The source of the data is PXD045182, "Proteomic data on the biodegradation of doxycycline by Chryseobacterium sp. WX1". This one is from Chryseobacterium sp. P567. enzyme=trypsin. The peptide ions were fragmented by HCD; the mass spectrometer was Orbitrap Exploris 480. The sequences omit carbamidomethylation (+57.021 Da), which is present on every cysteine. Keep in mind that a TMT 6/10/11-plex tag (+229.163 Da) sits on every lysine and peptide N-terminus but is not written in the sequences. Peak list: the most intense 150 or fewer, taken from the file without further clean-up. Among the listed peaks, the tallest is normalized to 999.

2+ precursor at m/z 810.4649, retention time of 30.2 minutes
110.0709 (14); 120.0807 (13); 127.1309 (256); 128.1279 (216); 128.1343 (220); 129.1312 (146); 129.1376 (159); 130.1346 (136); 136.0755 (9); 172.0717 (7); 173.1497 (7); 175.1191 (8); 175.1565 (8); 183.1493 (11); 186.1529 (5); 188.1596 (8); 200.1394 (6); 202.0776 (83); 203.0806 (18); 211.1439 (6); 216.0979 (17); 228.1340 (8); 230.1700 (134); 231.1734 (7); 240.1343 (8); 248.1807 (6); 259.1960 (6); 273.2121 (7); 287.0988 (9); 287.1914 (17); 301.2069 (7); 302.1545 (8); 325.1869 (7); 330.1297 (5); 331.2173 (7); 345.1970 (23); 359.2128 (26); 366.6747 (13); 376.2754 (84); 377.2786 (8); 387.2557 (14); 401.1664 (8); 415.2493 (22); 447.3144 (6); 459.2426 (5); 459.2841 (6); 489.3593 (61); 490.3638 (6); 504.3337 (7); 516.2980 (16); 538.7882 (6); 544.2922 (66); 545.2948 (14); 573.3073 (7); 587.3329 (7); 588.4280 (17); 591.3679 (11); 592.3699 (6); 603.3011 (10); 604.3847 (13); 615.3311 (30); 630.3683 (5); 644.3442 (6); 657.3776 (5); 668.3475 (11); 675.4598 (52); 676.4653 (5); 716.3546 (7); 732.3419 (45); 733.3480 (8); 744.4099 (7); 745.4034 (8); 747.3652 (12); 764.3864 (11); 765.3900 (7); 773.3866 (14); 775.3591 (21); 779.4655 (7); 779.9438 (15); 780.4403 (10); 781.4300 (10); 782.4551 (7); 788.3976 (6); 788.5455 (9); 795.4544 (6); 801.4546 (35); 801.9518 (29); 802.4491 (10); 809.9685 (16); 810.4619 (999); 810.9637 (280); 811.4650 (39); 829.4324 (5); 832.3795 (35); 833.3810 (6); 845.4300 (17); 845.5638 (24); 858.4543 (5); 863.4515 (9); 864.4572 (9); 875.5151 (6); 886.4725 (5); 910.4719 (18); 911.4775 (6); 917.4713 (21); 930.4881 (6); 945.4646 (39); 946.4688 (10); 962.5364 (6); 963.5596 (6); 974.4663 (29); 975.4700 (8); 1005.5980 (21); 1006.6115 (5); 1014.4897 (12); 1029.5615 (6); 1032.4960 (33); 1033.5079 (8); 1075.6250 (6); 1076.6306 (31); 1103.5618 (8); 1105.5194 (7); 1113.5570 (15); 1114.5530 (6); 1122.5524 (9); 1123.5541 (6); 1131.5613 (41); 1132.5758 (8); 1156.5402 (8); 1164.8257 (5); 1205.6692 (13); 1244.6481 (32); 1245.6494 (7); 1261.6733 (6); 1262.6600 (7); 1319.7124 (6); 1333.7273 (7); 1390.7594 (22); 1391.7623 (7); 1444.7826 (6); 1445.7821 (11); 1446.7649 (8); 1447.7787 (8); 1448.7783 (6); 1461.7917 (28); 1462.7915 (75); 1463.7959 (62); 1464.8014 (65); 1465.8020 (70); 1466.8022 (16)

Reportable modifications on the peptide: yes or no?
Nope.

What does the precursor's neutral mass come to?
It comes to 1618.915 Da, via (m/z − 1.00728) × 2.

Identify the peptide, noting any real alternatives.
GQEACGISVLK
Certainty: very strong, 99%

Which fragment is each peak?
127.1309 → reporter
128.1279 → reporter
128.1343 → reporter
129.1312 → reporter
129.1376 → reporter
130.1346 → reporter
230.1700 → cleaved tag
231.1734 → cleaved tag isotope
259.1960 → a1
287.1914 → b1
376.2754 → y1
377.2786 → y1 isotope
387.2557 → a2
415.2493 → b2
489.3593 → y2
490.3638 → y2 isotope
516.2980 → a3
544.2922 → b3
545.2948 → b3 isotope
587.3329 → a4
588.4280 → y3
615.3311 → b4
675.4598 → y4
676.4653 → y4 isotope
747.3652 → a5
775.3591 → b5
788.5455 → y5
801.4546 → precursor-H2O²⁺
801.9518 → precursor-H2O²⁺ isotope
802.4491 → precursor-H2O²⁺ 2nd isotope
810.4619 → precursor²⁺
810.9637 → precursor²⁺ isotope
811.4650 → precursor²⁺ 2nd isotope
832.3795 → b6
833.3810 → b6 isotope
845.5638 → y6
917.4713 → a7
945.4646 → b7
946.4688 → b7 isotope
1005.5980 → y7
1014.4897 → b8-H2O
1032.4960 → b8
1033.5079 → b8 isotope
1076.6306 → y8
1113.5570 → b9-H2O
1114.5530 → b9-H2O isotope
1131.5613 → b9
1205.6692 → y9
1244.6481 → b10
1245.6494 → b10 isotope
1333.7273 → y10
Probable second peptide in the scan: AGADLSNAVSGAK (2+), giving y2 447.3144, y3 504.3337, y4 591.3679, b5 657.3776, b6 744.4099, b7 858.4543, y7 875.5151, y9 1075.6250